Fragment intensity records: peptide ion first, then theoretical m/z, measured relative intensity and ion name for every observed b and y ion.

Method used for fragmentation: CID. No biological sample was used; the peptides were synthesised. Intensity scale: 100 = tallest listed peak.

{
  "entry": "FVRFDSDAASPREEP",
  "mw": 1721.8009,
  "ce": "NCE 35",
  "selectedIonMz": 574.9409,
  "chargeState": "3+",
  "peaks": [[314.158, 12, "y5^2"], [357.674, 24, "y6^2"], [393.193, 24, "y7^2"], [403.245, 24, "b3"], [428.712, 29, "y8^2"], [434.203, 12, "b7^2"], [469.722, 35, "b8^2"], [486.225, 6, "y9^2"], [505.241, 71, "b9^2"], [530.257, 29, "y4"], [548.757, 59, "b10^2"], [627.310, 76, "y5"], [714.342, 59, "y6"], [739.855, 12, "b13^2"], [785.379, 24, "y7"], [804.376, 100, "b14^2"], [867.400, 12, "b7"], [938.437, 12, "b8"], [1009.474, 12, "b9"]]
}

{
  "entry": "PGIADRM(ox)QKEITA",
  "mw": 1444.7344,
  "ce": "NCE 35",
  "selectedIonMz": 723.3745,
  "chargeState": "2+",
  "peaks": [[268.166, 2, "b3"], [339.203, 1, "b4"], [433.229, 1, "y4"], [443.216, 1, "b8^2"], [454.230, 14, "b5"], [507.263, 13, "b9^2"], [554.277, 2, "y9^2"], [561.324, 4, "y5"], [571.785, 28, "b10^2"], [589.795, 5, "y10^2"], [610.331, 3, "b6"], [628.327, 100, "b11^2"], [646.337, 17, "y11^2"], [674.848, 7, "y12^2"], [678.851, 43, "b12^2"], [689.383, 2, "y6"], [757.366, 2, "b7"], [885.425, 8, "b8"], [992.519, 11, "y8"], [1013.520, 9, "b9"], [1107.546, 2, "y9"], [1142.562, 4, "b10"], [1178.583, 1, "y10"], [1255.646, 2, "b11"]]
}

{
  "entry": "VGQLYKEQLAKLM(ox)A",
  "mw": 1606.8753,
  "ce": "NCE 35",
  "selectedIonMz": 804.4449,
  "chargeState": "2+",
  "peaks": [[237.090, 4, "y2"], [285.156, 15, "b3"], [350.174, 23, "y3"], [398.240, 12, "b4"], [460.250, 6, "y8^2"], [478.269, 42, "y4"], [549.307, 32, "y5"], [561.303, 23, "b5"], [565.814, 3, "b10^2"], [605.829, 5, "y10^2"], [629.861, 10, "b11^2"], [662.391, 37, "y6"], [686.403, 73, "b12^2"], [689.398, 17, "b6"], [726.400, 14, "y12^2"], [754.911, 26, "y13^2"], [759.921, 67, "b13^2"], [790.449, 13, "y7"], [818.441, 15, "b7"], [919.492, 36, "y8"], [946.499, 27, "b8"], [1047.587, 40, "y9"], [1059.583, 55, "b9"], [1130.620, 100, "b10"], [1210.650, 38, "y10"], [1258.715, 56, "b11"], [1323.734, 6, "y11"], [1371.799, 22, "b12"]]
}

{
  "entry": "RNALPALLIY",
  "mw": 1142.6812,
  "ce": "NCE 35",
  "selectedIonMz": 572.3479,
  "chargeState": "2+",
  "peaks": [[182.081, 1, "y1"], [295.165, 6, "y2"], [368.727, 1, "b7^2"], [408.249, 2, "y3"], [425.269, 34, "b8^2"], [455.272, 3, "b4"], [481.811, 100, "b9^2"], [689.423, 3, "y6"], [736.446, 5, "b7"], [849.531, 25, "b8"], [962.615, 2, "b9"]]
}

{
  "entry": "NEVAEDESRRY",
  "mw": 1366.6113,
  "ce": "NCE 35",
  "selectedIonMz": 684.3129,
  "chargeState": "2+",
  "peaks": [[244.093, 28, "b2"], [338.182, 9, "y2"], [343.161, 26, "b3"], [355.683, 33, "y5^2"], [413.196, 14, "y6^2"], [414.198, 14, "b4"], [477.717, 5, "y7^2"], [513.236, 9, "y8^2"], [543.241, 9, "b5"], [562.770, 100, "y9^2"], [581.315, 21, "y4"], [593.776, 88, "b10^2"], [627.291, 12, "y10^2"], [658.268, 28, "b6"], [710.358, 47, "y5"], [787.310, 5, "b7"], [825.385, 14, "y6"], [1025.465, 2, "y8"], [1030.444, 9, "b9"]]
}

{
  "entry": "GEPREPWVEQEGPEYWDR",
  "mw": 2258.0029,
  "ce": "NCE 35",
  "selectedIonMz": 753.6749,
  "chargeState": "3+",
  "peaks": [[284.124, 2, "b3"], [290.146, 6, "y2"], [426.704, 2, "b7^2"], [433.196, 24, "y6^2"], [440.225, 3, "b4"], [461.706, 14, "y7^2"], [476.225, 31, "y3"], [526.228, 6, "y8^2"], [540.759, 15, "b9^2"], [569.268, 6, "b5"], [590.257, 12, "y9^2"], [604.788, 35, "b10^2"], [639.289, 21, "y4"], [654.778, 13, "y10^2"], [666.321, 4, "b6"], [669.310, 100, "b11^2"], [697.820, 32, "b12^2"], [704.312, 4, "y11^2"], [746.347, 1, "b13^2"], [768.331, 4, "y5"], [797.352, 2, "y12^2"], [810.868, 12, "b14^2"], [845.878, 6, "y13^2"], [852.400, 11, "b7"], [865.384, 51, "y6"], [892.400, 19, "b15^2"], [910.400, 2, "y14^2"], [922.405, 91, "y7"], [951.468, 28, "b8"], [985.439, 17, "b16^2"], [988.450, 2, "y15^2"], [1036.977, 30, "y16^2"], [1042.953, 8, "b17^2"], [1051.448, 25, "y8"], [1080.511, 14, "b9"], [1179.506, 9, "y9"], [1208.569, 5, "b10"], [1308.549, 8, "y10"], [1337.612, 4, "b11"], [1394.634, 7, "b12"]]
}

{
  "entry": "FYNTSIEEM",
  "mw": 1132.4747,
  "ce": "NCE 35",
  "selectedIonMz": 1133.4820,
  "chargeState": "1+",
  "peaks": [[425.182, 5, "b3"], [521.228, 3, "y4"], [526.230, 12, "b4"], [608.260, 5, "y5"], [613.262, 13, "b5"], [709.307, 47, "y6"], [726.346, 31, "b6"], [823.350, 17, "y7"], [855.388, 38, "b7"], [984.431, 100, "b8"], [986.414, 3, "y8"]]
}